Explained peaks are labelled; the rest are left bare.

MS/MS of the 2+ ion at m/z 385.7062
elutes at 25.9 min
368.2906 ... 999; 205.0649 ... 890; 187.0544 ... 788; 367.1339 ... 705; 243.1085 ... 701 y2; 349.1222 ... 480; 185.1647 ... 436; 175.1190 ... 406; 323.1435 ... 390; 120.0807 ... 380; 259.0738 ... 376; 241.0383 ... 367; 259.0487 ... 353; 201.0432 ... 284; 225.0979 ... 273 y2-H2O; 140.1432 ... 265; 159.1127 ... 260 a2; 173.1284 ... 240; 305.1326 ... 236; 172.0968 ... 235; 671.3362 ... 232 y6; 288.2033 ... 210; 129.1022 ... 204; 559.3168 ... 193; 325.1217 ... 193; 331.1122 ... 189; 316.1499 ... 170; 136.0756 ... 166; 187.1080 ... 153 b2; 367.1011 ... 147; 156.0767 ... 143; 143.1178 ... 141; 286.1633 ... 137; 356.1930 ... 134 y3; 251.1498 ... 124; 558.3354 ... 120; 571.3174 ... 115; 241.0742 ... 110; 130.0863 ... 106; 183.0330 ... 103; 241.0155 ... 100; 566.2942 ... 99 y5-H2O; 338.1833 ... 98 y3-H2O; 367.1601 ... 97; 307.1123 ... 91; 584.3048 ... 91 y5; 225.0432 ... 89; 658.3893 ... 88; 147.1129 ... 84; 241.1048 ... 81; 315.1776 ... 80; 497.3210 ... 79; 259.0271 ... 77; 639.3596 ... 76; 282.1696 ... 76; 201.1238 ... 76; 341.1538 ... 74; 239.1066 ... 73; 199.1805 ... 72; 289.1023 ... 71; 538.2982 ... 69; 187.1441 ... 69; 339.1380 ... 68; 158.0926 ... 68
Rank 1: VSDILHS
P(correct): 50%
Could also be: none close
Measured neutral mass: 769.398 Da

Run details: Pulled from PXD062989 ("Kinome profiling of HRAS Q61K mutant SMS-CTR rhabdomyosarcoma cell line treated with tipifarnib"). The biological material was derived from Homo sapiens. Experimental condition: strain: SMS-CTR; material: rhabdomyosarcoma cell line; genotype: HRAS Q61K mutant; extract: multiplexed kinase inhibitor bead enrichment. enzyme=trypsin. How were the spectra acquired? On Q Exactive HF, using HCD.